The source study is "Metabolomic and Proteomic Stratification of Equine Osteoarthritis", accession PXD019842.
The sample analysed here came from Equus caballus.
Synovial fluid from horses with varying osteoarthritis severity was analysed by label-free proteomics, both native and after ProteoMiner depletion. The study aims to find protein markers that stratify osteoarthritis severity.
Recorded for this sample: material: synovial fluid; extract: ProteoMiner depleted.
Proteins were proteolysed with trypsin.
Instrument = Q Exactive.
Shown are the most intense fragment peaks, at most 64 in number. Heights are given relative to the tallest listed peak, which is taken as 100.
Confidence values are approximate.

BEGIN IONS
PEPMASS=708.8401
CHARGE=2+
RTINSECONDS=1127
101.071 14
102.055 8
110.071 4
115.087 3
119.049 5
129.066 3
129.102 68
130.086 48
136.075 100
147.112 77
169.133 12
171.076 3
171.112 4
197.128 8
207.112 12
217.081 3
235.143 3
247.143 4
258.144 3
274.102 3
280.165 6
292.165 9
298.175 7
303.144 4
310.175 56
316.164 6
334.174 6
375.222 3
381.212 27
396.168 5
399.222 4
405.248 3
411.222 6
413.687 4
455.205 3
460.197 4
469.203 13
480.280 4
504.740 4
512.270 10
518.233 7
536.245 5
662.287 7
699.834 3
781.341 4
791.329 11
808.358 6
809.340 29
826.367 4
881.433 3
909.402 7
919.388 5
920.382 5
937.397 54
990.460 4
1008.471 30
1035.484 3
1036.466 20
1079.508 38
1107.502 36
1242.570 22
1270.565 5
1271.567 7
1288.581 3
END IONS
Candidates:
1. ESYRSGEQVAYK, 0.99
Formula: C61H93N17O22
Theoretical neutral mass: 1415.6681 Da
Bond coverage: 7 of 11
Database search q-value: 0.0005
From protein: Complement factor H (CFH, F7E3H8)
Organism: Equus caballus
Order not fixed by the main ion series: E1-S2, Y3-R4, S5-E7
Labelled peaks: [(147.112, "y1 +K"), (310.175, "y2 +Y"), (381.212, "y3 +A"), (480.280, "y4 +V"), (881.433, "y8"), (217.081, "b2 +ES"), (536.245, "b4 +YR"), (809.340, "b7 +SGE"), (937.397, "b8 +Q"), (469.203, "b8++"), (1036.466, "b9 +V"), (1107.502, "b10 +A"), (1270.565, "b11 +Y"), (129.102, "y1-H2O"), (130.086, "y1-NH3"), (292.165, "y2-H2O"), (518.233, "b4-H2O"), (662.287, "b6-H2O"), (791.329, "b7-H2O"), (396.168, "b7-H2O++"), (919.388, "b8-H2O"), (460.197, "b8-H2O++"), (102.055, "a1"), (781.341, "a7"), (909.402, "a8"), (1008.471, "a9"), (1079.508, "a10"), (1242.570, "a11"), (699.834, "p-H2O++"), (171.112, "internal VA"), (274.102, "internal SGE"), (334.174, "internal VAY"), (101.071, "imm Q"), (136.075, "imm Y"), (1271.567, "b11 isotope")]